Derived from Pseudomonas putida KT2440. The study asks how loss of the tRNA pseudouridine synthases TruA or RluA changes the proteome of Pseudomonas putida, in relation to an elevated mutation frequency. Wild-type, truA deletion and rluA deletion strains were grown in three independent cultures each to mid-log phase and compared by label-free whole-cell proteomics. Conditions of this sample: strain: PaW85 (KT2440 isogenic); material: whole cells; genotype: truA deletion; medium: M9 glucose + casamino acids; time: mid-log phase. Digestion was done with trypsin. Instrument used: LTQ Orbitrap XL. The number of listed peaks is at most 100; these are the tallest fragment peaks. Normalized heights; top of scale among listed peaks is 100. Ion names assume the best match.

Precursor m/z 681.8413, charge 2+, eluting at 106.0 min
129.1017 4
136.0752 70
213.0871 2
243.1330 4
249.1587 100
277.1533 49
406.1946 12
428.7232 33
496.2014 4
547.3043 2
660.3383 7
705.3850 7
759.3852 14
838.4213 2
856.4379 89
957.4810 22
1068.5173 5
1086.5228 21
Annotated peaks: 547.3043 y5, 759.3852 y7 +PD, 856.4379 y8 +P, 428.7232 y8²⁺, 957.4810 y9 +T, 1086.5228 y10 +E, 277.1533 b2 +YL, 406.1946 b3 +E, 129.1017 y1-H2O, 838.4213 y8-H2O, 1068.5173 y10-H2O, 249.1587 a2, 213.0871 internal-PD, 243.1330 internal-LE, 496.2014 internal-PPDAD, 136.0752 imm(Y)
Candidates, best first:
1) YLETPPDADTLK (90%)
Elemental formula: C61H95N13O22
Mass error: -2.5 ppm
Cleavages seen: 5 of 11
Species: Pseudomonas putida
Precursor neutral mass: 1361.668 Da